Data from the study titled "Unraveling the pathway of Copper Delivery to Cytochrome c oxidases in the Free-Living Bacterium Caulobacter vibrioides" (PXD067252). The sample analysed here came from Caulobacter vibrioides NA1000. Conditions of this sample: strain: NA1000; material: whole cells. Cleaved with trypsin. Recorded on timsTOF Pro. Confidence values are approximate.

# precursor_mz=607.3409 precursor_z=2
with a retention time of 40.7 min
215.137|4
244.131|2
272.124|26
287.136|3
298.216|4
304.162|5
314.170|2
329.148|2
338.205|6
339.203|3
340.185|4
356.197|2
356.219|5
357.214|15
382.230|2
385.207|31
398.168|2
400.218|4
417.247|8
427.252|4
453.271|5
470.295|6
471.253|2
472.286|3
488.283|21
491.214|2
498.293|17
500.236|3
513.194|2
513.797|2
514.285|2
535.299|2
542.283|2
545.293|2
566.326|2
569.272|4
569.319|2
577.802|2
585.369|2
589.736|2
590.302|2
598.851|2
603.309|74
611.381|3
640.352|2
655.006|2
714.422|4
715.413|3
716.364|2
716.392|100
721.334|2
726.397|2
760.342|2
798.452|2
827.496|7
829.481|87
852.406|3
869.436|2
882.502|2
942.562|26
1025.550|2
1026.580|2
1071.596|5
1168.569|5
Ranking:
1. AAEILIDALER [99%]
Mods: none | Calculated monoisotopic mass: 1212.6714 Da | Cleavages seen: 8 of 10 | Precursor neutral mass: 1212.667 Da
Peak assignments: 244.131 is a3 | 272.124 is b3 | 287.136 is y2-NH3 | 304.162 is y2 | 314.170 is AEI internal | 338.205 is EIL-H2O internal | 356.219 is EIL internal | 357.214 is a4 | 385.207 is b4 | 400.218 is y3-NH3 | 417.247 is y3 | 427.252 is AEIL internal | 470.295 is a5 | 471.253 is y4-NH3 | 488.283 is y4 | 498.293 is b5 | 603.309 is y5 | 611.381 is b6 | 716.392 is y6 | 726.397 is b7 | 829.481 is y7 | 942.562 is y8 | 1071.596 is y9